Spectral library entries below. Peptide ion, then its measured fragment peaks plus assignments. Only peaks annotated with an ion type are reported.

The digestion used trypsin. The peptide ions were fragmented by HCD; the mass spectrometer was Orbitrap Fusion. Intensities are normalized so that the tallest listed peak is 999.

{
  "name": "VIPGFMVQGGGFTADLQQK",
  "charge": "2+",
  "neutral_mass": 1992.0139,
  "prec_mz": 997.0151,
  "m_z": [120.081, 129.102, 147.113, 155.082, 185.165, 213.159, 257.161, 258.145, 275.171, 302.150, 385.219, 386.203, 403.230, 433.190, 504.264, 516.314, 532.259, 631.338, 645.346, 660.318, 702.380, 744.412, 803.427, 882.428, 890.938, 950.488, 1007.518, 1064.537, 1104.537, 1121.559, 1231.605, 1232.592, 1249.618, 1348.686, 1479.723, 1780.865],
  "abundance": [59, 47, 46, 107, 176, 59, 47, 76, 113, 370, 59, 54, 88, 409, 144, 193, 396, 163, 39, 203, 83, 35, 118, 116, 999, 40, 94, 165, 37, 577, 40, 310, 322, 262, 102, 39],
  "ion": ["immonium F", "y1-18", "y1", "internal PG", "a2", "b2", "y2-18", "y2-17", "y2", "internal PGF", "y3-18", "y3-17", "y3", "internal PGFM", "y9^2+", "y4", "internal PGFMV", "y5", "b6", "internal PGFMVQ", "y6", "b7", "y7", "y17-17^2+", "y17^2+", "y8", "y9", "y10", "y11-17", "y11", "y12-18", "y12-17", "y12", "y13", "y14", "y17"]
}
Certainty: 99%

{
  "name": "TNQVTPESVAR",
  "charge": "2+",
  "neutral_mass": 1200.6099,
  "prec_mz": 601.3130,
  "m_z": [311.170, 314.134, 326.146, 327.130, 329.181, 329.679, 344.156, 413.203, 415.182, 415.229, 426.198, 432.256, 443.223, 484.759, 543.288, 561.300, 640.338, 641.326, 658.352, 741.389, 759.399, 840.457, 858.467, 969.501, 986.527],
  "abundance": [80, 132, 33, 158, 33, 65, 274, 43, 42, 41, 33, 270, 44, 26, 32, 113, 27, 108, 999, 71, 756, 26, 490, 132, 185],
  "ion": ["internal QVT-18", "internal PES", "b3-18", "b3-17", "internal QVT", "y6^2+", "b3", "internal PESV", "internal TPES", "y4-17", "b4-17", "y4", "b4", "y9-18^2+", "y5-18", "y5", "y6-18", "b6", "y6", "y7-18", "y7", "y8-18", "y8", "y9-17", "y9"]
}
Certainty: 99%